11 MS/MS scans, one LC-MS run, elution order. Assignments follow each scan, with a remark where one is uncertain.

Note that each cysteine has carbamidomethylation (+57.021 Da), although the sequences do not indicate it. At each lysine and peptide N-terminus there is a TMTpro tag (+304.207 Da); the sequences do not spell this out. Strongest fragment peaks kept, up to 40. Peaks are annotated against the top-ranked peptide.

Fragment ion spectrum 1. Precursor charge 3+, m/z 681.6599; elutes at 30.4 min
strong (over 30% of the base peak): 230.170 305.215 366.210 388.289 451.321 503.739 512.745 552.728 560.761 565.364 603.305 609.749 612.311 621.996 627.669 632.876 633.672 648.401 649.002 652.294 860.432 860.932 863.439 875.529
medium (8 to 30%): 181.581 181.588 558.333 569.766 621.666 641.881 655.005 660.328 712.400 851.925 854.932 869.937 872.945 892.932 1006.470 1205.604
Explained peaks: 503.739 b6-98^2+ | 648.401 y3-64 | 565.364 y2 | 366.210 b4-98^2+ | 451.321 y1 | 305.215 whole tag | 560.761 b7-98^2+ | 552.728 b6^2+ | 609.749 b7^2+ | 649.002 p-98^3+ | 875.529 y5-64 | 660.328 p-64^3+ | 712.400 y3 | 1006.470 b6-98 | 558.333 b2-17
ID: NRSS[Phospho]CDNIM[Oxidation]NK
Confidence: likely
Close rivals: NRS[Phospho]SCDNIM[Oxidation]NK [long shot]

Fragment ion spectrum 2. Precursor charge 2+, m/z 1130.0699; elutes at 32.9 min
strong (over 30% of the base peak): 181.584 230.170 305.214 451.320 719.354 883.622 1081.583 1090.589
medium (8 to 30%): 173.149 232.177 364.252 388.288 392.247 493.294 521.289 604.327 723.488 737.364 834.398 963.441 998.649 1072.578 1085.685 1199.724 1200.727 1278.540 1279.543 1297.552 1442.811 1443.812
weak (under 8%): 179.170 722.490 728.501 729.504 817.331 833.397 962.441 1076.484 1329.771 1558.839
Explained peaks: 305.214 whole tag | 883.622 y2 | 451.320 y1 | 719.354 b4-98 | 604.327 b3-98 | 392.247 b1 | 1279.543 b9-98 M+1 | 521.289 b2 | 1278.540 b9-98 | 1443.812 y7 M+1 | 493.294 a2 | 1085.685 y4 | 1200.727 y5 M+1 | 998.649 y3 | 364.252 a1 | 1442.811 y7 | 1199.724 y5 | 817.331 b4 | 833.397 b5-98 | 962.441 b6-98 | 1076.484 b7-98
ID: SET[Phospho]DNENSDKK
Confidence: near certain
Calculated mass: 2258.1249 Da; Error: +0.1 ppm; Explained intensity: 52%

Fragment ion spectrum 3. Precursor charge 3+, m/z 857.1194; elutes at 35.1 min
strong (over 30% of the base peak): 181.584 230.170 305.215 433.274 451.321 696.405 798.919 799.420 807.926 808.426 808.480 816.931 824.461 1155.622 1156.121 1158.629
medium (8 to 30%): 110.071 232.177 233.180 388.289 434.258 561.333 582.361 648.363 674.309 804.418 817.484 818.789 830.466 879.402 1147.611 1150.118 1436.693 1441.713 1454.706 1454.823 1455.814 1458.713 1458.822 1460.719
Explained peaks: 824.461 p-98^3+ | 451.321 y1 | 305.215 whole tag | 1460.719 b10-98 | 434.258 b1 | 674.309 b9-98^2+ | 879.402 b5
ID: ESENDRNES[Phospho]IQKK
Confidence: likely
Close rivals: ES[Phospho]ENDRNESIQKK [long shot]

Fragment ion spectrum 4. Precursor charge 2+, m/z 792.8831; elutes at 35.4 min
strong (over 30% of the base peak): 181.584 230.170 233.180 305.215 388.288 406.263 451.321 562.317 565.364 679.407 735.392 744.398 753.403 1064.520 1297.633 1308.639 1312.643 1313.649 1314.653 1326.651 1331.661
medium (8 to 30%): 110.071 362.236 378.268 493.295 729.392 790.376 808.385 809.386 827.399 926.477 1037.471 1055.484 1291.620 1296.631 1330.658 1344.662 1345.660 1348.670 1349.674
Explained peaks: 305.215 whole tag | 451.321 y1 | 406.263 b1 | 679.407 y3 | 565.364 y2 | 562.317 b3-98 | 493.295 b2 | 378.268 a1 | 808.385 b5-98
ID: TSS[Phospho]MDNNK
Confidence: very likely
Calculated mass: 1583.7512 Da; Error: +0.3 ppm; Explained intensity: 27%

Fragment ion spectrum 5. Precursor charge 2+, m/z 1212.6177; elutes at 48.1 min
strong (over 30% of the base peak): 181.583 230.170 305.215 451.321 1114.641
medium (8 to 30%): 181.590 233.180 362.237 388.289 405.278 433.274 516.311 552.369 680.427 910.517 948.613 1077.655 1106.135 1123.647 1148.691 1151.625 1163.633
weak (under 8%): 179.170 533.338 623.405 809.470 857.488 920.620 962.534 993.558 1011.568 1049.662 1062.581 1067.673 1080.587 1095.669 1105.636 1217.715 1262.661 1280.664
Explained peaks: 305.215 whole tag | 451.321 y1 | 516.311 b3-98 | 552.369 y2 | 680.427 y4 | 1077.655 b5-98 | 362.237 b1 | 1151.625 y9-98 | 1148.691 b6-98 | 433.274 b2 | 405.278 a2 | 910.517 y6 | 948.613 b4-98 | 1163.633 p-98^2+ | 1080.587 y8-98 | 1280.664 y10-98 | 809.470 y5 | 623.405 y3 | 1011.568 y7 | 993.558 y7-18
ID: GAT[Phospho]KEAS[Phospho]TTEGATK
Confidence: very likely
Close rivals: GAT[Phospho]KEAST[Phospho]TEGATK [long shot]
Calculated mass: 2423.2168 Da; Error: +1.7 ppm; Explained intensity: 45%

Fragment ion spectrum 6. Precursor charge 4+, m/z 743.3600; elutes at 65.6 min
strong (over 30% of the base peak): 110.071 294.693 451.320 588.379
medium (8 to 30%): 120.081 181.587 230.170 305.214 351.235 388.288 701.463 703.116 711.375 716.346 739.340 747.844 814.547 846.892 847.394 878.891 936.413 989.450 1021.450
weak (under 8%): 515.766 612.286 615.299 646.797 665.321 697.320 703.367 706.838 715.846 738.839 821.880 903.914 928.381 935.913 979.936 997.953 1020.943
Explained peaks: 588.379 y2 | 451.320 y1 | 294.693 y2^2+ | 110.071 imm H | 701.463 y3 | 120.081 imm F | 305.214 whole tag | 351.235 y3^2+ | 878.891 b12-98^2+ | 936.413 b13-98^2+ M+1 | 747.844 b10-98^2+ | 814.547 y4 | 697.320 b9-98^2+ | 935.913 b13-98^2+ | 646.797 b8-98^2+ | 612.286 b7^2+
ID: M[Oxidation]RNEENES[Phospho]TTFDNSTLIHK
Confidence: very likely
Close rivals: M[Oxidation]RNEENEST[Phospho]TFDNSTLIHK [long shot]
Calculated mass: 2969.4087 Da; Error: +0.7 ppm; Explained intensity: 68%

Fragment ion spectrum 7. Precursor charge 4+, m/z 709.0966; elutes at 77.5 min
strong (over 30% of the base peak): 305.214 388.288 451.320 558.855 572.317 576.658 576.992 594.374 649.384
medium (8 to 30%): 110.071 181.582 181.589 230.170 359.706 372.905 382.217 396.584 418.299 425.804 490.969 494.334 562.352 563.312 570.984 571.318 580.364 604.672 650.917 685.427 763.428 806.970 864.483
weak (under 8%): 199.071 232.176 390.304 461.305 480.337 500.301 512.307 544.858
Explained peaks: 451.320 y1 | 305.214 whole tag | 558.855 b4^2+ | 594.374 b5^2+ | 649.384 y3-98 | 580.364 y2 | 494.334 b3^2+ | 763.428 y4-98 | 425.804 b2^2+ | 372.905 b4^3+ | 864.483 b10-98^2+ | 650.917 b6^2+ | 562.352 y2-18 | 396.584 b5^3+ | 382.217 y4-98^2+ | 418.299 b1 | 806.970 b9-98^2+ | 685.427 b7-98^2+ | 110.071 imm H | 390.304 a1
ID: IKHEAIS[Phospho]ENDM[Oxidation]NS[Phospho]EK
Confidence: near certain
Calculated mass: 2832.3588 Da; Error: -0.5 ppm; Explained intensity: 60%

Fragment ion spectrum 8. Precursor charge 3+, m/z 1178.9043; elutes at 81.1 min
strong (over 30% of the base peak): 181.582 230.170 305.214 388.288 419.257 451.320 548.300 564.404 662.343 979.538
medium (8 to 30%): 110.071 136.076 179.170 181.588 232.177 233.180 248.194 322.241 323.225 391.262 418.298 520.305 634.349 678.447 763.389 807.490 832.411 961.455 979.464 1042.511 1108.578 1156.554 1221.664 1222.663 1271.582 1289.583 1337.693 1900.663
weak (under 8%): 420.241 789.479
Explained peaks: 451.320 y1 | 305.214 whole tag | 419.257 b1 | 662.343 b3 | 548.300 b2 | 979.538 y6 | 564.404 y2 | 807.490 y4 | 678.447 y3 | 961.455 b6-98 | 832.411 b5-98 | 136.076 imm Y | 1108.578 y7 | 520.305 a2 | 763.389 b4 | 391.262 a1 | 1289.583 b9-98 | 634.349 a3 | 1221.664 y8 | 789.479 y4-18
ID: NENTS[Phospho]EVNDYSKEDIEGDENLK
Confidence: toss-up
Close rivals: NENTSEVNDYS[Phospho]KEDIEGDENLK [long shot]; NENTSEVNDY[Phospho]SKEDIEGDENLK [long shot]

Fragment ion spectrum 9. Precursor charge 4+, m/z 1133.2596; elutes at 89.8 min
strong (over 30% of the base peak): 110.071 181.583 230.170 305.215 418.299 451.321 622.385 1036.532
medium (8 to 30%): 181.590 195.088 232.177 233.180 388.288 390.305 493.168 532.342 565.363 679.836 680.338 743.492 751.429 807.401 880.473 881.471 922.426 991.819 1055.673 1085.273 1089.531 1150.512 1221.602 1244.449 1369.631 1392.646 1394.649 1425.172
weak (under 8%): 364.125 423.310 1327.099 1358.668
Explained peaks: 451.321 y1 | 305.215 whole tag | 110.071 imm H | 418.299 b1 | 622.385 y3 | 532.342 b2 | 1221.602 y9-98 | 751.429 y4 | 922.426 b5 | 565.363 y2 | 390.305 a1 | 807.401 b4 | 195.088 int HG | 680.338 y10-98^2+ M+1 | 1150.512 b7 | 1392.646 b9 | 679.836 y10-98^2+ | 880.473 y5 | 1358.668 y10-98
ID: INCDDNNLEGDS[Phospho]FNVANRNDSIVLHGS[Phospho]NTEEGNK
Confidence: long shot
Close rivals: INCDDNNLEGDSFNVANRNDS[Phospho]IVLHGS[Phospho]NTEEGNK [long shot]; INCDDNNLEGDS[Phospho]FNVANRNDSIVLHGSNT[Phospho]EEGNK [long shot]; INCDDNNLEGDSFNVANRNDS[Phospho]IVLHGSNT[Phospho]EEGNK [long shot]

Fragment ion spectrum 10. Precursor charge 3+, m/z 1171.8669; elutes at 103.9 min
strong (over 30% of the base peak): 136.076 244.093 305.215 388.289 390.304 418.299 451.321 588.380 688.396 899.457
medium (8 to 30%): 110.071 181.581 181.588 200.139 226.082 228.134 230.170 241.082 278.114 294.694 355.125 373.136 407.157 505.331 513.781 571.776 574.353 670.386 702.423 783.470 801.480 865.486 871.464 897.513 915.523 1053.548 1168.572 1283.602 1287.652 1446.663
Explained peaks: 418.299 b1 | 451.321 y1 | 136.076 imm Y | 305.215 whole tag | 588.380 y2 | 244.093 int NE | 390.304 a1 | 899.457 b5 | 688.396 b4-98 | 702.423 y3 | 226.082 int NE-18 | 1053.548 y6 | 801.480 b5-98 | 110.071 imm H | 373.136 int NEE | 407.157 int YNE | 865.486 y4 | 505.331 b2 | 278.114 int YN | 294.694 y2^2+ | 915.523 b6-98 | 871.464 a5 | 574.353 b3-98 | 1287.652 b9-98 | 200.139 int NI-28 | 1168.572 y7 | 228.134 int NI | 355.125 int NEE-18 | 1283.602 y8 | 1446.663 y9
ID: ISS[Phospho]NINEENIYNEYYDDGMYNHK
Confidence: near certain
Calculated mass: 3512.5729 Da; Error: +1.7 ppm; Explained intensity: 81%

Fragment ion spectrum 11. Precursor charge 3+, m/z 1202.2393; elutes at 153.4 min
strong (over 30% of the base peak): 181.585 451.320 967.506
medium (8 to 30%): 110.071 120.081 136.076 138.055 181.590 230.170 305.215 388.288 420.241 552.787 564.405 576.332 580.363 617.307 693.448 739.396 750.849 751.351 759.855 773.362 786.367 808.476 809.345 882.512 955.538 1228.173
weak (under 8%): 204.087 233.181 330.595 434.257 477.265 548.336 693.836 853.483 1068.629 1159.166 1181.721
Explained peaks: 451.320 y1 | 967.506 b6 | 580.363 y2 | 617.307 b8^2+ | 136.076 imm Y | 576.332 b3 | 305.215 whole tag | 110.071 imm H | 693.448 y3 | 808.476 y4 | 420.241 b1 | 759.855 b11-98^2+ | 739.396 b4 | 120.081 imm F | 955.538 y5 | 552.787 b7^2+ | 477.265 b2 | 1068.629 y6 | 548.336 a3 | 1181.721 y7
ID: DGVYLDHETS[Phospho]DALYTDEDLLFDLEK
Confidence: toss-up
Close rivals: DGVYLDHET[Phospho]SDALYTDEDLLFDLEK [long shot]

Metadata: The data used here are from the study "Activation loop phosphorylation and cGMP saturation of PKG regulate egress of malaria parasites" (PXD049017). Sampled organism(s): Plasmodium falciparum 3D7. Saponin-lysed schizonts, urea extraction, LysC/trypsin digestion, TMTpro 18-plex labelling, SMOAC (TiO2 and Fe-NTA) phosphopeptide enrichment, high-pH reversed-phase fractionation; nanoLC on 50 cm EASY-Spray column, Orbitrap DDA with HCD MS2 and SPS MS3. The sample: strain: 3D7; material: schizonts; treatment: compound 2 for 2 h then washout for 15 min; extract: phosphopeptides (SMOAC TiO2 and Fe-NTA), high pH reversed-phase fraction; tmt mix: PKG-GFP control, pkg T695A and pkg T695E lines (rapamycin treated), 3 biological x 2 technical replicates; fraction: 4. Digestion was done with trypsin. MS2 spectra: HCD, acquired on Orbitrap Eclipse.